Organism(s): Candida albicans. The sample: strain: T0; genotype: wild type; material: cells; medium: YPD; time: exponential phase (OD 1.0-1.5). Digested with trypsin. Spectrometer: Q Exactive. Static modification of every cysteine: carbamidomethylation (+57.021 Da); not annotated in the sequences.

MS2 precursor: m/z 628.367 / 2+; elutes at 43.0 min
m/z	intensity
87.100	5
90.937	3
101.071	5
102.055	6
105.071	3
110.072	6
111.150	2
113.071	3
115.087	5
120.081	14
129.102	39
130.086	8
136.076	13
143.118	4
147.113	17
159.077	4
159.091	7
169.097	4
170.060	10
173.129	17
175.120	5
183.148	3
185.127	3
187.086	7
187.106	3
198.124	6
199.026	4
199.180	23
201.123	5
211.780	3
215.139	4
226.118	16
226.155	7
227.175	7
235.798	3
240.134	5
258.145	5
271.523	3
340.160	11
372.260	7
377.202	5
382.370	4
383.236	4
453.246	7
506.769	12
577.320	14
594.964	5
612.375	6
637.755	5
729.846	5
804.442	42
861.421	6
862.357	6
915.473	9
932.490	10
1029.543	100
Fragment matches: 101.071 -> immonium Q, 102.055 -> immonium E, 129.102 -> y1-18, 130.086 -> y1-17, 147.113 -> y1, 173.129 -> internal LS-28, 198.124 -> internal PQ-28, 199.180 -> a2, 201.123 -> internal LS, 215.139 -> internal IT, 226.118 -> internal PQ, 227.175 -> b2, 258.145 -> y2-18, 340.160 -> internal PQN, 377.202 -> y3, 453.246 -> internal IPQN, 506.769 -> y9-17^2, 577.320 -> y5, 804.442 -> y7, 915.473 -> y8-17, 932.490 -> y8, 1029.543 -> y9
Sequence: LIPQNLSITEK
Probability: 0.99
PTMs: none
Elemental formula: C56H98N14O18
Bonds covered: 6 of 10
Protein: Ribosome assembly protein 3 (RSA3, Q59VF9)
Protein positions: 81-91
Organism: Candida albicans
Order not shown by the fragments: N5-L6, S7-I8, T9-E10